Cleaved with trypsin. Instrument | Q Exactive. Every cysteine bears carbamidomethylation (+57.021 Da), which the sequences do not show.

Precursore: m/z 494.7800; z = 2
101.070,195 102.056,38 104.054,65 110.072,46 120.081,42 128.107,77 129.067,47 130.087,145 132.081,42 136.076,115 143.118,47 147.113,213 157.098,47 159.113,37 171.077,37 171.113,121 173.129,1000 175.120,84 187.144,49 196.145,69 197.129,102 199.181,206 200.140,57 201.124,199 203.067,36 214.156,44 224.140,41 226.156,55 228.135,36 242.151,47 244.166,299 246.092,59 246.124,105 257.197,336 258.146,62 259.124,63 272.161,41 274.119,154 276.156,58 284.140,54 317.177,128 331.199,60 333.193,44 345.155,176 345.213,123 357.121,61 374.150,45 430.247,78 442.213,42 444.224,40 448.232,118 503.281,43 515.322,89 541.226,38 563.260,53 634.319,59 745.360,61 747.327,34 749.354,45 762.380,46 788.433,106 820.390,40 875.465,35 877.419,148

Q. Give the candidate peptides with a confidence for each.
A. ILQMNIEK (0.99)

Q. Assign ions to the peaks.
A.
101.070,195[immonium Q] 102.056,38[immonium E] 104.054,65[immonium M] 110.072,46[unknown] 120.081,42[unknown] 128.107,77[unknown] 129.067,47[unknown] 130.087,145[y1-NH3] 132.081,42[unknown] 136.076,115[unknown] 143.118,47[unknown] 147.113,213[y1] 157.098,47[unknown] 159.113,37[unknown] 171.077,37[unknown] 171.113,121[unknown] 173.129,1000[unknown] 175.120,84[unknown] 187.144,49[unknown] 196.145,69[unknown] 197.129,102[unknown] 199.181,206[a2] 200.140,57[unknown] 201.124,199[unknown] 203.067,36[unknown] 214.156,44[unknown] 224.140,41[unknown] 226.156,55[unknown] 228.135,36[unknown] 242.151,47[unknown] 244.166,299[unknown] 246.092,59[unknown] 246.124,105[unknown] 257.197,336[unknown] 258.146,62[y2-H2O] 259.124,63[y2-NH3] 272.161,41[unknown] 274.119,154[unknown] 276.156,58[y2] 284.140,54[unknown] 317.177,128[unknown] 331.199,60[unknown] 333.193,44[unknown] 345.155,176[unknown] 345.213,123[unknown] 357.121,61[unknown] 374.150,45[unknown] 430.247,78[unknown] 442.213,42[unknown] 444.224,40[unknown] 448.232,118[unknown] 503.281,43[y4] 515.322,89[unknown] 541.226,38[unknown] 563.260,53[unknown] 634.319,59[y5] 745.360,61[y6-NH3] 747.327,34[unknown] 749.354,45[unknown] 762.380,46[y6] 788.433,106[unknown] 820.390,40[unknown] 875.465,35[y7] 877.419,148[unknown]
Probably mixed in: IGASVDWSR (2+), giving b2 171.113, y1 175.120, b3 242.151, y3 448.232, y4 563.260, y6 749.354, y7 820.390, y8 877.419